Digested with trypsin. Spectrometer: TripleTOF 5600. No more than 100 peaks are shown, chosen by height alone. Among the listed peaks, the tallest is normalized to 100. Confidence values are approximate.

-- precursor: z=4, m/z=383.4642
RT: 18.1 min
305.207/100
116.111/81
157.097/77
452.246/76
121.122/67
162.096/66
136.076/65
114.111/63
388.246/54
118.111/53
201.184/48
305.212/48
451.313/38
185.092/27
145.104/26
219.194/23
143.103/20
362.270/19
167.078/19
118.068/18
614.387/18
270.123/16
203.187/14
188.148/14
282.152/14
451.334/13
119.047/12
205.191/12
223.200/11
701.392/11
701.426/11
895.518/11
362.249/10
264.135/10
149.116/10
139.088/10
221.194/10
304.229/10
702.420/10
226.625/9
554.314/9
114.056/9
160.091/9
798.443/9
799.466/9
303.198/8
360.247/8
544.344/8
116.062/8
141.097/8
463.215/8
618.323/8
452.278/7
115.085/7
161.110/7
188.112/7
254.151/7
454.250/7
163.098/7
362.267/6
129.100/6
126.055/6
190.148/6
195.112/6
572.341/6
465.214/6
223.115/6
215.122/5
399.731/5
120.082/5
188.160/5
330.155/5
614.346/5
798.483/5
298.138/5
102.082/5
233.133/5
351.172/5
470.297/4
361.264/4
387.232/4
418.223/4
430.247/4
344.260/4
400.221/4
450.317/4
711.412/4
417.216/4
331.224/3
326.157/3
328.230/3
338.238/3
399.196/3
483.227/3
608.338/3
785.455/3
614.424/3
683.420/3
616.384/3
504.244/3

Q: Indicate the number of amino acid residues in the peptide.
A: It contains 8 residues.

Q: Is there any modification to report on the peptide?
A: Yes. To be listed: an iTRAQ 8-plex tag on the N-terminus, oxidation on M1 and an iTRAQ 8-plex tag on K8.

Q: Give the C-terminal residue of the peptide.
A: K, that is, lysine.

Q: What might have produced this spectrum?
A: (itraq8)-M(ox)PSPPSYK(itraq8)
Probability: 0.99

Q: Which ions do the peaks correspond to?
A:
* 116.111 = reporter
* 452.246 = b1
* 121.122 = reporter
* 136.076 = imm(Y)
* 114.111 = reporter
* 118.111 = reporter
* 305.212 = intact tag
* 451.313 = y1
* 614.387 = y2
* 701.426 = y3
* 895.518 = y5
* 618.323 = b3-H2O
* 399.731 = y4^2
* 608.338 = a3

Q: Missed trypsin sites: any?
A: There are none.

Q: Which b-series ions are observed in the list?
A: b1.

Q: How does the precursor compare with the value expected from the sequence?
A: Error -6.3 ppm vs. calculated m/z 383.4666.

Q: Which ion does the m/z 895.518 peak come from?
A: m/z: 895.518 | Ion: y5 | Description: the last 5 residues (PPSYK), charge 1+